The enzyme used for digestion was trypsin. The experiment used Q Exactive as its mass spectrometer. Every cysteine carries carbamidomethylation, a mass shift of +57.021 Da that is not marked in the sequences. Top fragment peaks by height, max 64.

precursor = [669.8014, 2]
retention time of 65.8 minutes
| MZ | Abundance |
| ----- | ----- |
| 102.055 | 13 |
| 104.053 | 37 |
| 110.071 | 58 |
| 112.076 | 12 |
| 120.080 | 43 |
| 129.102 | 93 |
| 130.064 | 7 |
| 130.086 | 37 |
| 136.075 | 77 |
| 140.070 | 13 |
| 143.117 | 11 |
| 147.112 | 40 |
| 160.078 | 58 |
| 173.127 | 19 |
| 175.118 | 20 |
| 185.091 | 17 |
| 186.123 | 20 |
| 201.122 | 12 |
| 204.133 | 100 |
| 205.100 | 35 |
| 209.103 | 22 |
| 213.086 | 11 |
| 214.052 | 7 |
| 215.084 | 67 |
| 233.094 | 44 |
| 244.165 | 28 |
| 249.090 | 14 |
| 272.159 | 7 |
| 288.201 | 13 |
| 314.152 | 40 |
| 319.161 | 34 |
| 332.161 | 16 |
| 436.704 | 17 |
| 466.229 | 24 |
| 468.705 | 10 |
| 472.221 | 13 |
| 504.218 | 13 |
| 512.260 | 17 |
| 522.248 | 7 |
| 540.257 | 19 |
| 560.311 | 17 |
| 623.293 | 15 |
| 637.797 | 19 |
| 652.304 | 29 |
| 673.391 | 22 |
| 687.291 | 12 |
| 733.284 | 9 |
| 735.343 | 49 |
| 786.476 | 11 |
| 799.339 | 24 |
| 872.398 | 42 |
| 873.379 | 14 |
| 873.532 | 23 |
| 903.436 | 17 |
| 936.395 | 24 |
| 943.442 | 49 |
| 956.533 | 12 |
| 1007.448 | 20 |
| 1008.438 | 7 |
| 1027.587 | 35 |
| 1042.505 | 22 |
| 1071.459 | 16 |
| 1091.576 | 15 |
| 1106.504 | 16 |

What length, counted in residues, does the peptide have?
Length: 11 residues.

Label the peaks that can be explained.
  104.053 imm(M)
  110.071 imm(H)
  120.080 imm(F)
  129.102 y1-H2O
  130.086 y1-NH3
  147.112 y1
  173.127 internal TV-CO
  186.123 y2-H2O
  201.122 internal TV
  204.133 y2
  205.100 a2
  209.103 internal AH
  215.084 b2-H2O
  233.094 b2
  272.159 internal TVA
  314.152 b3-H2O
  319.161 y3
  332.161 b3
  436.704 y7-CH4SO++
  466.229 y4
  468.705 y7++
  472.221 y8-CH4SO++
  504.218 y8++
  512.260 a5
  522.248 b5-H2O
  540.257 b5
  623.293 b6-CH4SO
  637.797 prec-CH4SO++
  652.304 y5
  687.291 b6
  735.343 y6-CH4SO
  799.339 y6
  872.398 y7-CH4SO
  873.379 b7
  936.395 y7
  943.442 y8-CH4SO
  1007.448 y8
  1042.505 y9-CH4SO
  1071.459 b9-CH4SO
  1106.504 y9

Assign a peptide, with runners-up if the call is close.
MTVAHM[Oxidation]WFDGK [high, 99%]